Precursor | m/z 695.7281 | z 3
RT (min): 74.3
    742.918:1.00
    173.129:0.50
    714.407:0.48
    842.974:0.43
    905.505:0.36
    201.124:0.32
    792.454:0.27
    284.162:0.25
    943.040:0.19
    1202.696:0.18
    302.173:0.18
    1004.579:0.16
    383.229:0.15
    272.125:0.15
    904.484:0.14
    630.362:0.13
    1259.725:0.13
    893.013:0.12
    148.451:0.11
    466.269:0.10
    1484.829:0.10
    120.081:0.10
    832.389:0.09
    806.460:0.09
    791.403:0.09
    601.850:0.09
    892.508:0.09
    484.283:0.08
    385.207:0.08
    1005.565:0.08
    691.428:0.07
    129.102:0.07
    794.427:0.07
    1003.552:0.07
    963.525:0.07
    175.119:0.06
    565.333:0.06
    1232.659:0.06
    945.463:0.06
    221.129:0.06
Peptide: TVTVTVGPAGPTVVDFQLKR
Assignment confidence: confident, 99%
Modified residues: none | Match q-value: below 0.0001 | Protein's organism: Mus musculus
Fragment ions: 120.081 is Imm-F, 173.129 is a2, 175.119 is y1, 201.124 is b2, 284.162 is b3-H2O, 302.173 is b3, 383.229 is b4-H2O, 484.283 is b5-H2O, 601.850 is y10++, 630.362 is y11++, 691.428 is y5, 714.407 is y13++, 742.918 is y14++, 792.454 is y15++, 806.460 is y6, 842.974 is y16++, 892.508 is y17++, 893.013 is y17++ 13C, 943.040 is y18++, 1202.696 is y10, 1259.725 is y11, 1484.829 is y14

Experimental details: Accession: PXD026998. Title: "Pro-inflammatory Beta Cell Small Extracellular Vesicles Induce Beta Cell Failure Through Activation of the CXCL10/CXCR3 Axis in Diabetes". The origin of the sample is Mus musculus. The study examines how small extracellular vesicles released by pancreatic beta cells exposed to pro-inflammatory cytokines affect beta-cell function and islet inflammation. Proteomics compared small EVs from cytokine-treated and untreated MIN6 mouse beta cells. Recorded for this sample: strain: MIN6; material: small extracellular vesicles from beta cells. Proteolytic enzyme: trypsin. How were the spectra acquired? On Orbitrap Fusion Lumos, using HCD.